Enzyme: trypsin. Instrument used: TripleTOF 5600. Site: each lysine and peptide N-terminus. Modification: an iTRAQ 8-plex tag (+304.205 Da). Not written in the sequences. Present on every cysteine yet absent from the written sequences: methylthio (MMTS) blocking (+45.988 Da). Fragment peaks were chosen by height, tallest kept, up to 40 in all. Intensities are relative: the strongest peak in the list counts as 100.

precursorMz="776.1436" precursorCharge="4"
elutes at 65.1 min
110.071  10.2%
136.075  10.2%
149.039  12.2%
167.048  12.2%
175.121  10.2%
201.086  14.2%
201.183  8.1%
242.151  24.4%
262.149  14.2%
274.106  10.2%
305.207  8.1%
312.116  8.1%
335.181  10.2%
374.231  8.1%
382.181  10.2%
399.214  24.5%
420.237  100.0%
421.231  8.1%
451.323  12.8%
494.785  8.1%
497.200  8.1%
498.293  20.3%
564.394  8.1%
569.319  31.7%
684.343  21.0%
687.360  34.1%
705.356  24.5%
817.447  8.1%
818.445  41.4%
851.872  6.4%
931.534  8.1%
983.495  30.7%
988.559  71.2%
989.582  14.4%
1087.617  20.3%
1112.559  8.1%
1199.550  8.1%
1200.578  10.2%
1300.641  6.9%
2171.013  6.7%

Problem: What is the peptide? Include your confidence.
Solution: {"DPTSLLGVLQAEADSTSEGLEDAVHSR": 0.99}

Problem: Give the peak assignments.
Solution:
m/z 175.121: y1
m/z 262.149: y2
m/z 399.214: y3
m/z 569.319: y5
m/z 684.343: y6
m/z 983.495: y9
m/z 1199.550: y11
m/z 851.872: y16^2
m/z 2171.013: y21
m/z 420.237: b1
m/z 818.445: b5
m/z 931.534: b6
m/z 988.559: b7
m/z 1087.617: b8
m/z 382.181: y3-NH3
m/z 687.360: b4-H2O
m/z 201.086: int(AE)
m/z 110.071: H immonium

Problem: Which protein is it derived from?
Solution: Inverted formin-2 (INF2, Q27J81), residues 1133 to 1159.

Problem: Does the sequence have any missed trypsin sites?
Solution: No, none.